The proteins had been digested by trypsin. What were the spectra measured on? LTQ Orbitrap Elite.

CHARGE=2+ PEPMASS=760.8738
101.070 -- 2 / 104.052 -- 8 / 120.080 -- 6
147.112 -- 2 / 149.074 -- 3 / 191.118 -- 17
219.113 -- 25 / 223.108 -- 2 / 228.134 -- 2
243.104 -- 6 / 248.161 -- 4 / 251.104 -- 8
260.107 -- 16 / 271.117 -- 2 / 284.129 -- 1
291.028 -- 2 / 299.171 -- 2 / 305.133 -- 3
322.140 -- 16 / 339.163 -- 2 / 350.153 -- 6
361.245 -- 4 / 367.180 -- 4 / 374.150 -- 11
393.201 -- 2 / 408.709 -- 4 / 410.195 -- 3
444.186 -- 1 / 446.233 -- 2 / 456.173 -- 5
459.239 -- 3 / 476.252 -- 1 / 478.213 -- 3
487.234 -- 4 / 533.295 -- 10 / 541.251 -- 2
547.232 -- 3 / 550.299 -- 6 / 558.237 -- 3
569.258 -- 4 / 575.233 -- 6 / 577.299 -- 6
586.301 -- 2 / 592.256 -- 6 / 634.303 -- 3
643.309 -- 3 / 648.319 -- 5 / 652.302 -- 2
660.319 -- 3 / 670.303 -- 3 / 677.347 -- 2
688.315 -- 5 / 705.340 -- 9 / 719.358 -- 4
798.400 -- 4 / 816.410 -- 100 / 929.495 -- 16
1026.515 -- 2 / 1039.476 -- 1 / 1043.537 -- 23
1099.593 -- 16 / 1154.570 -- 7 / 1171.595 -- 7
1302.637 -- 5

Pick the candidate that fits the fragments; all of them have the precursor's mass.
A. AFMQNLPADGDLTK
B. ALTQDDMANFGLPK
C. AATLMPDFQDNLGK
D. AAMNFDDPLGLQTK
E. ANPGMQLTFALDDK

Result: A, AFMQNLPADGDLTK. Matches among the b and y ions: 18 for A, 1 for B, 1 for C, 2 for D and 1 for E.

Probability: 99%
Ion assignments: 147.112: y1 +K, 248.161: y2 +T, 361.245: y3 +L, 533.295: y5 +GD, 648.319: y6 +D, 719.358: y7 +A, 816.410: y8 +P, 408.709: y8++, 929.495: y9 +L, 1043.537: y10 +N, 1171.595: y11 +Q, 586.301: y11++, 1302.637: y12 +M, 219.113: b2 +AF, 350.153: b3 +M, 478.213: b4 +Q, 592.256: b5 +N, 705.340: b6 +L, 798.400: y8-H2O, 1026.515: y10-NH3, 1154.570: y11-NH3, 577.299: y11-H2O++, 643.309: y12-NH3++, 575.233: b5-NH3, 688.315: b6-NH3, 191.118: a2, 677.347: a6, 228.134: NL internal, 260.107: MQ internal, 374.150: MQN internal, 456.173: PADGD internal, 487.234: MQNL internal, 569.258: PADGDL internal, 101.070: imm Q, 104.052: imm M, 120.080: imm F